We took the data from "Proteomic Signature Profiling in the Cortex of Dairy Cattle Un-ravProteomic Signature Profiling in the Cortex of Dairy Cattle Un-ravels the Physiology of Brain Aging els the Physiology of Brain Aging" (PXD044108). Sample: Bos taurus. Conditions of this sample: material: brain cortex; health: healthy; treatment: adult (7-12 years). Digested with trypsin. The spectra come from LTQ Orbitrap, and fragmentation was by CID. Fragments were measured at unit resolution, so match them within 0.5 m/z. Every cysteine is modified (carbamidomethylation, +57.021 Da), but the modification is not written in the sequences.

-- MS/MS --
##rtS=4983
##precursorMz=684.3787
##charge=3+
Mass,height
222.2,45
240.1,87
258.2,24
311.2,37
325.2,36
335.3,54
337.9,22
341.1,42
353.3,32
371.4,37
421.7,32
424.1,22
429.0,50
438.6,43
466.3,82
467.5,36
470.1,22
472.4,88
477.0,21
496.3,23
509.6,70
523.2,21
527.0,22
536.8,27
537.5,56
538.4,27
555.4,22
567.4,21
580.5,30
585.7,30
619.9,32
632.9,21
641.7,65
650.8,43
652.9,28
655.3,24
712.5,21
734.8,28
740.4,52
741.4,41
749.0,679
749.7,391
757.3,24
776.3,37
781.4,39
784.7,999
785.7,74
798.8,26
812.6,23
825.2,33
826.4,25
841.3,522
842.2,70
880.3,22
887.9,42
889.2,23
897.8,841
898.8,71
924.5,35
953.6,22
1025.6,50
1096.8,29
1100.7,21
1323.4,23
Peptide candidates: {"EKLIAPVAEEETRIPNNK": 0.99}
Chemical formula: C89H151N25O30
Theoretical neutral mass: 2050.1059 Da
Precursor error: +4.1 ppm
Matched intensity: 60%
Protein match: L-lactate dehydrogenase B chain (LDHB, Q5E9B1)
Position in protein: 6-23
Order not fixed by the main ion series: E1-K2, P6-V7, A8-E9, E10-I14, P15-K18
Annotation: 472.4 is y4, 1100.7 is y9, 650.8 is y11^2, 749.0 is y13^2, 784.7 is y14^2, 841.3 is y15^2, 897.8 is y16^2, 258.2 is b2, 555.4 is b5, 240.1 is b2-H2O, 466.3 is b4-H2O